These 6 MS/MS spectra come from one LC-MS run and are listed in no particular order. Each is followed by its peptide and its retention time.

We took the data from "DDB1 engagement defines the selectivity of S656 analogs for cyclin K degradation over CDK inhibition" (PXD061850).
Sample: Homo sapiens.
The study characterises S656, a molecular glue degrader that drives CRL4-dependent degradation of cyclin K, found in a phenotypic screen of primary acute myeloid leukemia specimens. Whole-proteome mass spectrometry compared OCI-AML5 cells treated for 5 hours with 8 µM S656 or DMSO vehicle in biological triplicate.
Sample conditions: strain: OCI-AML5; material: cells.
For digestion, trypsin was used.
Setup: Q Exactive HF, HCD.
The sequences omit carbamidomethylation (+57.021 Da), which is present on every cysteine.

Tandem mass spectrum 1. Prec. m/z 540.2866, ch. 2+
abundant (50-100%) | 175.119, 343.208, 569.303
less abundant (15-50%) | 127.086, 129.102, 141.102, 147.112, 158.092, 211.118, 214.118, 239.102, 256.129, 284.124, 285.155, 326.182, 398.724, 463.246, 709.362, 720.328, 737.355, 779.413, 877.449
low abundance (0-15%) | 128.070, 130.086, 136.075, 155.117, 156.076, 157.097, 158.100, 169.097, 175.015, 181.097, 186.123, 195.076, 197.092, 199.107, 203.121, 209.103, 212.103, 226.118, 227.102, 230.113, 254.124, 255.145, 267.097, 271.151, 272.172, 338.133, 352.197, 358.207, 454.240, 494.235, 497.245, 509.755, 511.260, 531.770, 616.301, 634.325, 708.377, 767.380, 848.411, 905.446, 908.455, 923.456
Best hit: [Delta:H(2)C(2)]-QEARPEPAR
Probability correct: 0.85
Alternatives: another sequence or form - 0.15
Annotated peaks: a1+ at 127.086; PA-CO internal at 141.102; y1-NH3+ at 158.092; PA internal at 169.097; y1+ at 175.119; PE-CO internal at 199.107; PE internal at 227.102; a2+ at 256.129; b2-NH3+ at 267.097; b2+ at 284.124; y5++ at 285.155; y3-NH3+ at 326.182; b3-NH3+ at 338.133; y3+ at 343.208; y7++ at 398.724; y4-H2O+ at 454.240; y8++ at 463.246; b4-NH3+ at 494.235; b4+ at 511.260; precursor-NH3++ at 531.770; y5+ at 569.303; y6-NH3+ at 708.377; a6+ at 709.362; b6-NH3+ at 720.328; b6+ at 737.355; y7-NH3+ at 779.413; a8+ at 877.449; b8+ at 905.446; y8-NH3+ at 908.455
Retention time: 14.9 min

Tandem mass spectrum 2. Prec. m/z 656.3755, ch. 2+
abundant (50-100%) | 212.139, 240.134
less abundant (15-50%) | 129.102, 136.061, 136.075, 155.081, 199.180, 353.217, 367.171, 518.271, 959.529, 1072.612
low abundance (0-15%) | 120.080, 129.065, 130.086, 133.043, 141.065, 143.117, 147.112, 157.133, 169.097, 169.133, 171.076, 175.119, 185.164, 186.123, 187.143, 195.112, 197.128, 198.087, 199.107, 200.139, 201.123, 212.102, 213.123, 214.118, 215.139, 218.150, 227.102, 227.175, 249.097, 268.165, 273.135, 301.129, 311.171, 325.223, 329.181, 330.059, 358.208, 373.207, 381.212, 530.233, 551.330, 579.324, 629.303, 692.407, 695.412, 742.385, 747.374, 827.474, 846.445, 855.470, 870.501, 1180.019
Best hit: [Delta:H(2)C(2)]-NVLLVTQHYAK
Probability correct: 0.85
Alternatives: another sequence or form - 0.15
Annotated peaks: y1-H2O+ at 129.102; y1-NH3+ at 130.086; Y immonium at 136.075; b1+ at 141.065; y1+ at 147.112; LL-CO internal at 199.180; y2-H2O+ at 200.139; y2-NH3+ at 201.123; a2+ at 212.139; y2+ at 218.150; LL internal at 227.175; b2+ at 240.134; HY-CO internal at 273.135; HY internal at 301.129; VTQ-H2O internal at 311.171; a3+ at 325.223; VTQ internal at 329.181; b3+ at 353.217; TQH internal at 367.171; y3+ at 381.212; y4+ at 518.271; TQHY internal at 530.233; y5-NH3+ at 629.303; y6+ at 747.374; y7+ at 846.445; y8+ at 959.529; y9+ at 1072.612
Retention time: 75.2 min

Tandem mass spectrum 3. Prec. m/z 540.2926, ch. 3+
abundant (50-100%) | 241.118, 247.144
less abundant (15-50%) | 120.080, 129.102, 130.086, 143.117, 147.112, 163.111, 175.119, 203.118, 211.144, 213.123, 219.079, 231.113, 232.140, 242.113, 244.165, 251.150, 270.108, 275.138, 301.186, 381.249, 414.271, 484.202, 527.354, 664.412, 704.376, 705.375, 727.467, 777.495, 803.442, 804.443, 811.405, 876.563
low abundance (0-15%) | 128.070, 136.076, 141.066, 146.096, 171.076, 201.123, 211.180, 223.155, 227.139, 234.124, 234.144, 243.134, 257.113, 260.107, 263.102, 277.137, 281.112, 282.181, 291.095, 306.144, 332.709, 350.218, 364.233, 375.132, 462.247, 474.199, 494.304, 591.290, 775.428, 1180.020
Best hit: [Delta:H(2)C(2)]-NEVDMQVLHLLGPK
Probability correct: 0.90
Annotated peaks: y1-H2O+ at 129.102; y1-NH3+ at 130.086; b1+ at 141.066; y1+ at 147.112; y2-NH3+ at 227.139; a2+ at 242.113; y2+ at 244.165; b2+ at 270.108; y3+ at 301.186; y6++ at 332.709; VLH internal at 350.218; LHL internal at 364.233; DMQ internal at 375.132; LLGP internal at 381.249; y4+ at 414.271; VDMQ internal at 474.199; b4+ at 484.202; y9-NH3++ at 494.304; y5+ at 527.354; y6+ at 664.412; y7+ at 777.495; y8+ at 876.563
Retention time: 115.5 min

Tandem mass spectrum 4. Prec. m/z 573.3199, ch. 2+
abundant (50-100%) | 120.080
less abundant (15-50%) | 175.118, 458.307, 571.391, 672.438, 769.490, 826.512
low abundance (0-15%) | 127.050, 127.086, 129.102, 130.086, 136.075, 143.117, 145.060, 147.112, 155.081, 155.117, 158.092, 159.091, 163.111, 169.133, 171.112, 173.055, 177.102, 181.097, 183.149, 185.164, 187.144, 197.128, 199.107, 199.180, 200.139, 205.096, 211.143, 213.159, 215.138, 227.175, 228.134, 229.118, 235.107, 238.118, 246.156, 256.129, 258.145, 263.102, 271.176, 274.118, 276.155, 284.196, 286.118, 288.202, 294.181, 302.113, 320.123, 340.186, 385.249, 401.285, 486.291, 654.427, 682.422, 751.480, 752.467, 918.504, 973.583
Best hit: GDFGPTLGLLR
Probability correct: 0.99
Annotated peaks: F immonium at 120.080; GP-CO internal at 127.086; LG-CO internal at 143.117; a2+ at 145.060; GP internal at 155.081; y1-NH3+ at 158.092; LG internal at 171.112; b2+ at 173.055; y1+ at 175.118; FG-CO internal at 177.102; PT-H2O internal at 181.097; TL-CO internal at 187.144; TL-H2O internal at 197.128; PT internal at 199.107; LL-CO internal at 199.180; FG internal at 205.096; TL internal at 215.138; LL internal at 227.175; DF-CO internal at 235.107; GPT-H2O internal at 238.118; GPT internal at 256.129; DF internal at 263.102; y2-NH3+ at 271.176; LGL internal at 284.196; y2+ at 288.202; b3-H2O+ at 302.113; b3+ at 320.123; y7++ at 385.249; y3+ at 401.285; y4+ at 458.307; y5+ at 571.391; y6-H2O+ at 654.427; y6+ at 672.438; y7-H2O+ at 751.480; y7-NH3+ at 752.467; y7+ at 769.490; y8+ at 826.512; y9+ at 973.583
Retention time: 104.1 min

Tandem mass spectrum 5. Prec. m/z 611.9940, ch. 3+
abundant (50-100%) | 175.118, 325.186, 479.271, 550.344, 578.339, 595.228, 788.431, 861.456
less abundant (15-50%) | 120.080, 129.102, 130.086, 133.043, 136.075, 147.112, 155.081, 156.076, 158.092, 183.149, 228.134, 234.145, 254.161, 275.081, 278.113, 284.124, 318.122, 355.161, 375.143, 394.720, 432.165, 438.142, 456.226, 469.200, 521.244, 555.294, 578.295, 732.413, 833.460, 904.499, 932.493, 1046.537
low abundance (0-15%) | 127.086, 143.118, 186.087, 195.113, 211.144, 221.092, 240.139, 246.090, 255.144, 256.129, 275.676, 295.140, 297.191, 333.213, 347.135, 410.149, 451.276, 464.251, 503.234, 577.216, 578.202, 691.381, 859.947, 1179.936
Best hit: PRPQVPGEANPINMVSK
Probability correct: 0.99
Annotated peaks: y1-H2O+ at 129.102; y1-NH3+ at 130.086; y1+ at 147.112; y2+ at 234.145; b4++ at 240.139; b2+ at 254.161; PGE internal at 284.124; PQV internal at 325.186; y3+ at 333.213; PGEA internal at 355.161; y7++ at 394.720; a4+ at 451.276; PINM internal at 456.226; y4+ at 464.251; PGEAN internal at 469.200; b4+ at 479.271; a5+ at 550.344; PINMV internal at 555.294; y5+ at 578.295; b5+ at 578.339; y6+ at 691.381; b7+ at 732.413; y7+ at 788.431; a8+ at 833.460; y16-H2O++ at 859.947; b8+ at 861.456; a9+ at 904.499; b9+ at 932.493; b10+ at 1046.537
Retention time: 68.5 min

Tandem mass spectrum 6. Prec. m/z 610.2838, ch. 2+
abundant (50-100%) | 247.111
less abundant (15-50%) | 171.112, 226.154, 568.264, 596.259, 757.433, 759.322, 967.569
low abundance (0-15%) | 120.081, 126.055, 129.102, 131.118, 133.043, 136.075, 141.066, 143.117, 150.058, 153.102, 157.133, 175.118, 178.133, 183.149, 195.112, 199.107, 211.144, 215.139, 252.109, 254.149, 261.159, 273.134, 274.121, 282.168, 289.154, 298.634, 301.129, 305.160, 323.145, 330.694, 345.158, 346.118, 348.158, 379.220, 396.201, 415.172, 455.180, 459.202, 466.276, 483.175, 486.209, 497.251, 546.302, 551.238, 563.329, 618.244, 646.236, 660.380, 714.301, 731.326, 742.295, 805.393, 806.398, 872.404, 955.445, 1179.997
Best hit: ICANHYITPM
Probability correct: 0.99
Annotated peaks: C(cam) immonium at 133.043; Y immonium at 136.075; y1+ at 150.058; y2+ at 247.111; b2+ at 274.121; b5++ at 298.634; ANH internal at 323.145; b3+ at 345.158; CAN internal at 346.118; y3+ at 348.158; NHY internal at 415.172; b4+ at 459.202; CANH internal at 483.175; ANHY internal at 486.209; a5+ at 568.264; b5+ at 596.259; a6+ at 731.326; b6-NH3+ at 742.295; b6+ at 759.322; b7+ at 872.404; b8-H2O+ at 955.445
Retention time: 65.4 min